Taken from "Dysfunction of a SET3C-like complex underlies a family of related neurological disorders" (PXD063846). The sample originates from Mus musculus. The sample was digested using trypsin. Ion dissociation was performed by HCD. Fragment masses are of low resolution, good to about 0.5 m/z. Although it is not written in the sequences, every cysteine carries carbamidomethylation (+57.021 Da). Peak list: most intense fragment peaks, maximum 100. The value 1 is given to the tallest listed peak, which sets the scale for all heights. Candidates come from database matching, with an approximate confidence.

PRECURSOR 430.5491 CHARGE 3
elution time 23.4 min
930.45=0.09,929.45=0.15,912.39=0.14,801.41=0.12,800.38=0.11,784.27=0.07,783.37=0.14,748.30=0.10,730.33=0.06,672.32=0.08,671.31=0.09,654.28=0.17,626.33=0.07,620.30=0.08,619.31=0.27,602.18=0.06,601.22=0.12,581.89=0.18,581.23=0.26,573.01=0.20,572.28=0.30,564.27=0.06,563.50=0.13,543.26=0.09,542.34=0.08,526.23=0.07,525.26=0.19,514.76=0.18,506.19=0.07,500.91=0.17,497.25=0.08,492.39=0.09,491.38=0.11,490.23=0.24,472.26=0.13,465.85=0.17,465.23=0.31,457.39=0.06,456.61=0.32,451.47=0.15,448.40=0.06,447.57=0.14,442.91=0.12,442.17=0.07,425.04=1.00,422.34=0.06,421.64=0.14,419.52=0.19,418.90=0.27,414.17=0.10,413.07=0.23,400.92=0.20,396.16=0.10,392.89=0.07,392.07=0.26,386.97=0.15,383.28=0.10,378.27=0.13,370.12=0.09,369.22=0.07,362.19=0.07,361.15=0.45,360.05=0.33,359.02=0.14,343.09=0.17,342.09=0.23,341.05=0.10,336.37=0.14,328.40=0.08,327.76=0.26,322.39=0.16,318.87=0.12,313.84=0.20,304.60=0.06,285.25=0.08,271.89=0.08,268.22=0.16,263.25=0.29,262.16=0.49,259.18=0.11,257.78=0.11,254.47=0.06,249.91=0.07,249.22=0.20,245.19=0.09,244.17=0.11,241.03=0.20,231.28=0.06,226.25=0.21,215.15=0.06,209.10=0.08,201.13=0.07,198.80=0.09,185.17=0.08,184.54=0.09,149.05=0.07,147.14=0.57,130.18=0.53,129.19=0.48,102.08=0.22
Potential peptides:
  KRQEEEEVDK (0.99)
Mods: none
Theoretical neutral mass: 1288.6259 Da
Precursor error: -0.3 ppm
Share of listed intensity explained: 34%
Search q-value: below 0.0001
Protein match: G protein pathway suppressor 2 (Gps2, Q921N8)
Location: 29-38
Organism: Mus musculus
Measured neutral mass: 1288.625 Da
Residues whose order the peaks leave open: Q3-E4
Fragment ions: 147.14: y1 | 262.16: y2 | 129.19: y1-H2O | 361.15: y3 | 465.23: b7^2+ | 572.28: b9^2+ | 619.31: y5 | 581.23: y9^2+ | 490.23: y4 | 400.92: b6^2+ | 525.26: b4-NH3 | 514.76: b8^2+ | 268.22: b2-NH3 | 929.45: b7 | 336.37: b5^2+ | 472.26: y4-H2O | 244.17: y2-H2O | 800.38: b6 | 748.30: y6 | 930.45: b7 iso1 | 671.31: b5 | 271.89: b4^2+ | 542.34: b4 | 285.25: b2 | 620.30: y5 iso1 | 526.23: b4-NH3 iso1 | 362.19: y3 iso1 | 730.33: y6-H2O